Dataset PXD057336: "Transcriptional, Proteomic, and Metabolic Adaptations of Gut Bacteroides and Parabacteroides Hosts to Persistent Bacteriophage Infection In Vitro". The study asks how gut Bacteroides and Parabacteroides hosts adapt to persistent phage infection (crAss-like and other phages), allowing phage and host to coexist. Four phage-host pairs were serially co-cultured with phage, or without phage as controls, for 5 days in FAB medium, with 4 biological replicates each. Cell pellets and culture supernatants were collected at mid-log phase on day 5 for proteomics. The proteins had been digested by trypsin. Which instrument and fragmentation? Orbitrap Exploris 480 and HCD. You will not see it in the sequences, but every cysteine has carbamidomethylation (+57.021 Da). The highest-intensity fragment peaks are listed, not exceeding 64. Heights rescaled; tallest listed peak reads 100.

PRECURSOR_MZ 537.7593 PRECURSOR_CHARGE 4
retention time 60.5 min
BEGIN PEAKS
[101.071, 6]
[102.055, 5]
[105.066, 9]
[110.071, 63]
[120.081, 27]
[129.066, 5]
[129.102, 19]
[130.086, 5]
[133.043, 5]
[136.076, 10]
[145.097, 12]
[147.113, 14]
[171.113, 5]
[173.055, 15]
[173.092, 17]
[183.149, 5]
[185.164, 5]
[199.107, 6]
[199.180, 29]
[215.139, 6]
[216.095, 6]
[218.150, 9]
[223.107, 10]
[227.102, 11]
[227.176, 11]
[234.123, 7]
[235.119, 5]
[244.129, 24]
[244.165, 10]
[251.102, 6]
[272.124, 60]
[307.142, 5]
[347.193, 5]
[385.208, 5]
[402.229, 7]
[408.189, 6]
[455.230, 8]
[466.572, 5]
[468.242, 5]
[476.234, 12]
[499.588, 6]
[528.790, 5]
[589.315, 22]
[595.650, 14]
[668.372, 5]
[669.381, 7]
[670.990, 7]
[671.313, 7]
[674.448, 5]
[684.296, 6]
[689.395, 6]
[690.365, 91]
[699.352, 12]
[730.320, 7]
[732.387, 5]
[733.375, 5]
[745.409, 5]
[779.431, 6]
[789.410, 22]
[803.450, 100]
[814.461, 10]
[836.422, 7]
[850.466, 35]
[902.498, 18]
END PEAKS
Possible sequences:
  HPEIVLHLDHGDTFETCK [90%]
Theoretical neutral mass: 2147.0106 Da | Intensity explained: 21% | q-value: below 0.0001 | Residues the ladder does not order: E3-L6, H7-D12, F14-E15
Annotated peaks:
102.055  immonium E
110.071  immonium H
120.081  immonium F
129.102  y1-H2O+
130.086  y1-NH3+
133.043  immonium C(cam)
147.113  y1+
235.119  b2+
307.142  y2+
408.189  y3+
455.230  b12+++
670.990  y17+++
684.296  y5+
689.395  b6+
730.320  y12++